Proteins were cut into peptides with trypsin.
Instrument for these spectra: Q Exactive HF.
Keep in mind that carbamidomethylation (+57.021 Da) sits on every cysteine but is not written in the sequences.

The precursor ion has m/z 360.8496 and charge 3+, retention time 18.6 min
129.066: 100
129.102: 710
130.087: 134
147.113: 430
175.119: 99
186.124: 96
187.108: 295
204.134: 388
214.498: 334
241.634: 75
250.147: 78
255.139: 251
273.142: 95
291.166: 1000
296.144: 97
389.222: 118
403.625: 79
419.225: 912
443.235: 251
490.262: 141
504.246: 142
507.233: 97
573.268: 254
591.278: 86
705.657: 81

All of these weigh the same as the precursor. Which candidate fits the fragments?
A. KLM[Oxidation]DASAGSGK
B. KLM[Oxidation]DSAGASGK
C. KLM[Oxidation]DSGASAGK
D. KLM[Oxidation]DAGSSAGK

Select B (KLM[Oxidation]DSAGASGK).

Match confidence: very high, 99%
Matched peaks: internal AG at 129.07, y1-18 at 129.10, y1-17 at 130.09, y1 at 147.11, y2-18 at 186.12, y2-17 at 187.11, y2 at 204.13, y3 at 291.17, b5(2+) at 296.14, b3 at 389.22, y5 at 419.23, y6 at 490.26, b4 at 504.25, b5-18 at 573.27, b5 at 591.28